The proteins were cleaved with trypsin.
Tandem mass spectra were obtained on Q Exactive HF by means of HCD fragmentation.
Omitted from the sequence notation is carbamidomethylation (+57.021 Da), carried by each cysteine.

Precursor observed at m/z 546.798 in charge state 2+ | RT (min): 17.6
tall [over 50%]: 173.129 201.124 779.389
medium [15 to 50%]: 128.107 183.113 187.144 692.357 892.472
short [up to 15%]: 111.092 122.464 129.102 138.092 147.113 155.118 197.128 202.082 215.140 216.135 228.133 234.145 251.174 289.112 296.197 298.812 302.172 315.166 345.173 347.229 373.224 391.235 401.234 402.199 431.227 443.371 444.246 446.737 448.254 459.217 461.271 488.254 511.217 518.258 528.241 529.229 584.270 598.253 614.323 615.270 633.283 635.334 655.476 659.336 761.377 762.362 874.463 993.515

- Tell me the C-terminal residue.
  Lysine [K].

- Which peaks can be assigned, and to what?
  779.389,y(8)
173.129,a(2)
201.124,b(2)
892.472,y(9)
692.357,y(7)
187.144,int. TI-CO
183.113,b(2)-H2O
296.197,b(3)-H2O
993.515,y(10)
215.140,int. TI
234.145,y(2)
347.229,y(3)
461.271,y(4)
762.362,y(8)-NH3
761.377,y(8)-H2O
147.113,y(1)
635.334,y(6)
129.102,y(1)-H2O
315.166,int. SNL
216.135,y(2)-H2O
302.172,int. TIS
444.246,y(4)-NH3
197.128,int. TI-H2O
874.463,y(9)-H2O
488.254,y(10)-H2O++
446.737,y(9)++
202.082,int. SN
402.199,int. SSNL
228.133,int. NL
401.234,b(4)
289.112,int. SSN

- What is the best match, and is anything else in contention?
  VTISGSSNLSK
P(correct): 99%

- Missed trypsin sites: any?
  There are none.

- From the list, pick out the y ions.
  y1, y2, y3, y4, y6, y7, y8, y9 and y10.